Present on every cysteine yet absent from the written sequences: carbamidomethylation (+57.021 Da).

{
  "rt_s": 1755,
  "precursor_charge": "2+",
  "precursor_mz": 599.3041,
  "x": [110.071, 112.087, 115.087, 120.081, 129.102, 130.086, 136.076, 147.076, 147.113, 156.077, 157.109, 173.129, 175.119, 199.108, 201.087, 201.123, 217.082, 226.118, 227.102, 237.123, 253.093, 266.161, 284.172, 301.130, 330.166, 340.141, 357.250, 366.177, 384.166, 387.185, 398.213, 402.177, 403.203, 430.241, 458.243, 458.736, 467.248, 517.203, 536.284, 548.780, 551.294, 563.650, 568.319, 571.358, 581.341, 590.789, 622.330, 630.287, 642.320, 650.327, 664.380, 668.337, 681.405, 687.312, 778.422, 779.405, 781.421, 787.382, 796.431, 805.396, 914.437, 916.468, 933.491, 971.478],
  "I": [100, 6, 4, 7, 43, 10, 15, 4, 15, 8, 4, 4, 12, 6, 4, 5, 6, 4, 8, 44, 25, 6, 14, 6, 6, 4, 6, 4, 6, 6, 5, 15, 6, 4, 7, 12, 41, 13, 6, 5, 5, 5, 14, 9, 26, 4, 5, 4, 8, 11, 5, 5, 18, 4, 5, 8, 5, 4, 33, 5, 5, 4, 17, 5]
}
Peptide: TYHDIGLNHK, 0.99
Mods: none
Formula: C53H80N16O16
Theoretical neutral mass: 1196.5938 Da
Mass error: -0.1 ppm
Explained intensity: 71%
Backbone bonds with an ion: 9 of 9
Protein match: Protein NDRG3 (NDRG3, A7MB28)
Residues: 59-68
Organism: Bos taurus
Observed mass: 1196.594 Da
Termini: one end was not made by the enzyme
What each peak is: 110.071 H immonium | 237.123 a2+ | 129.102 y1-H2O+ | 467.248 y8++ | 796.431 y7+ | 253.093 internal-HD | 681.405 y6+ | 933.491 y8+ | 147.113 y1+ | 136.076 Y immonium | 402.177 b3+ | 568.319 y5+ | 284.172 y2+ | 517.203 b4+ | 458.736 y8-NH3++ | 130.086 y1-NH3+ | 779.405 y7-NH3+ | 458.243 y8-H2O++ | 266.161 y2-H2O+ | 301.130 internal-YH | 384.166 b3-H2O+ | 551.294 y5-NH3+ | 398.213 y3+ | 664.380 y6-NH3+ | 914.437 b8+ | 548.780 y9++ | 778.422 y7-H2O+ | 366.177 internal-HDI | 630.287 b5+ | 687.312 b6+ | 916.468 y8-NH3+ | 590.789 prec-NH3++

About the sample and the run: Origin (species): Bos taurus. Sample details: material: rod outer segment membranes. The digestion used trypsin. These are HCD spectra acquired on Orbitrap Exploris 480.